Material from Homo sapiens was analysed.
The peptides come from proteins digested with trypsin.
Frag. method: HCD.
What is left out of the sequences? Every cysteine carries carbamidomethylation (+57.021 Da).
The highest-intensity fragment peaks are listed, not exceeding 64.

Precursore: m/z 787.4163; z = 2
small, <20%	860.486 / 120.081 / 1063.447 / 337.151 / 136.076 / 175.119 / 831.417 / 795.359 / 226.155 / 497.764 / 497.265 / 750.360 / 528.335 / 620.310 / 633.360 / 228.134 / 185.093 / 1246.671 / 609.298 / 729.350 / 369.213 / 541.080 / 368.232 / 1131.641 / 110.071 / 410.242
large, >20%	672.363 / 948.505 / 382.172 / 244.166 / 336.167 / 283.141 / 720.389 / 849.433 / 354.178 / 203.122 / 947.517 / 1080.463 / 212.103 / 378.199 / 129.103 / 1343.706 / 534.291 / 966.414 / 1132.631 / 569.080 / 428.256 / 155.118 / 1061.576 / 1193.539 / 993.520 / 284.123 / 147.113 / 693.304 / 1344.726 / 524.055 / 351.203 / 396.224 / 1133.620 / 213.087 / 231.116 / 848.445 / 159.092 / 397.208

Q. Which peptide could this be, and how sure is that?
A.
1. VMPNAIVQ(+0.98)SVGVSSGK: 85%
2. VMPN(+0.98)AIVQSVGVSSGK: 10%

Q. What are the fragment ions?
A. 147.113 -> y1 | 378.199 -> y4 | 534.291 -> y6 | 633.360 -> y7 | 720.389 -> y8 | 849.433 -> y9 | 948.505 -> y10 | 1061.576 -> y11 | 1132.631 -> y12 | 1246.671 -> y13 | 1343.706 -> y14 | 672.363 -> y14 2+ | 231.116 -> b2 | 129.103 -> y1-H2O | 831.417 -> y9-H2O | 609.298 -> b6-NH3 | 203.122 -> a2 | 283.141 -> int. PNA | 396.224 -> int. PNAI

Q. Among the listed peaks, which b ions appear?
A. b2.

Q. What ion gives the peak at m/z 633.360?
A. The signal at m/z 633.360 is annotated y7: the last 7 residues (VGVSSGK), charge 1+.

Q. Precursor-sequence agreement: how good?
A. The calculated m/z comes out at 787.4163, for an error of -0.1 ppm.

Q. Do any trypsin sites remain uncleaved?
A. Zero.